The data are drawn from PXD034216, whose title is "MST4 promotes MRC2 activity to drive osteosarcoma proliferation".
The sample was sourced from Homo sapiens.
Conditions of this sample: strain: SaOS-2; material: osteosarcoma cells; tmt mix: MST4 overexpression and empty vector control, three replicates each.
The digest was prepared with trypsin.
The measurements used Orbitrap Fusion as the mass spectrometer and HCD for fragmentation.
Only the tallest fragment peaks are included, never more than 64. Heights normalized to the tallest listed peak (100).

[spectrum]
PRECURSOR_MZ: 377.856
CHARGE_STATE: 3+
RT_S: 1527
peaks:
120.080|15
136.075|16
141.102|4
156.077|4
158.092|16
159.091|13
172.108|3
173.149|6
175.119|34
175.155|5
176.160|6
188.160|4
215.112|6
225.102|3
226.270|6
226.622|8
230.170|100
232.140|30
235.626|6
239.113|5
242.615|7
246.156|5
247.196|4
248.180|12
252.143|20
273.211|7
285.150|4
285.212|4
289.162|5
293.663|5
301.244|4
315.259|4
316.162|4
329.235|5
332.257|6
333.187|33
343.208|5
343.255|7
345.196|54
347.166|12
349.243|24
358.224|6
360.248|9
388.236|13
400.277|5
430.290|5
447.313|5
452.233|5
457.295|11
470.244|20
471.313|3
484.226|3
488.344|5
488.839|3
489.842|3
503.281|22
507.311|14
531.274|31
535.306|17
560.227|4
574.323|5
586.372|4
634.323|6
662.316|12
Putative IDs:
1) [TMT6plex]-DWMHTGR, 0.99
Modified residues: a TMT 6/10/11-plex tag on the N-terminus
Monoisotopic mass: 1130.5494 Da
Cleavages seen: 6 of 6
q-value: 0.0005
From protein: Transcription factor IIIB 90 kDa subunit (BRF1, Q92994)
Residues: 217-223
Organism: Homo sapiens
Neutral mass: 1130.546 Da
Stretches of unproven order: none
Assigned peaks: 158.092 -> y1-17 | 159.091 -> imm W | 175.119 -> y1 | 215.112 -> y2-17 | 226.622 -> y4-18^2 | 230.170 -> whole tag | 232.140 -> y2 | 235.626 -> y4^2 | 239.113 -> HT internal | 316.162 -> y3-17 | 333.187 -> y3 | 345.196 -> b1 | 452.233 -> y4-18 | 470.244 -> y4 | 503.281 -> a2 | 531.274 -> b2 | 634.323 -> a3 | 662.316 -> b3